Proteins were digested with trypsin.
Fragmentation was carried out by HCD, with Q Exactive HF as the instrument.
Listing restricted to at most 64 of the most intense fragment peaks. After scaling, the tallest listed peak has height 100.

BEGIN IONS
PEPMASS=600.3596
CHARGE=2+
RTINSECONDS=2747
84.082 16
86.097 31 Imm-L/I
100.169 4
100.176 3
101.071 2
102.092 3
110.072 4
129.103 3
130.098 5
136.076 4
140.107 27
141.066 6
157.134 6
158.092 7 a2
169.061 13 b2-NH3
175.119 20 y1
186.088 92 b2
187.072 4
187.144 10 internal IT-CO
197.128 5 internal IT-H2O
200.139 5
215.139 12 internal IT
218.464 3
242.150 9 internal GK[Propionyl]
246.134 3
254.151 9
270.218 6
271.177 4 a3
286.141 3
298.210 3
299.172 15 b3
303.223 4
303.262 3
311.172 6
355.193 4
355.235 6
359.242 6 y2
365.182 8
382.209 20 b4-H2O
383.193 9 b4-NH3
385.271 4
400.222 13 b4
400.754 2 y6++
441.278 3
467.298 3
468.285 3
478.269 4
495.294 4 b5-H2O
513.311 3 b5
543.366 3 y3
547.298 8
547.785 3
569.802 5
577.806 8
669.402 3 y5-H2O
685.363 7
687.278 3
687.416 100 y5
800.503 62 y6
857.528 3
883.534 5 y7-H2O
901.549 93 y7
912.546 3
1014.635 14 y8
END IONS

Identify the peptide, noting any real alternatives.
- ANITLSGK[Propionyl]K[Propionyl]R (fairly confident)

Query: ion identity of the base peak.
The peak at m/z 687.416 is y5: the last 5 residues (SGKKR), charge 1+.

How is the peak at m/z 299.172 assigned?
Ion b3 is the peak at m/z 299.172: the first 3 residues (ANI), charge 1+.

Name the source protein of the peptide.
Uncharacterized protein C11orf98 (C11orf98, E9PRG8), residues 60 to 69.

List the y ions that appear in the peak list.
y1, y2, y3, y5, y6, y7 and y8.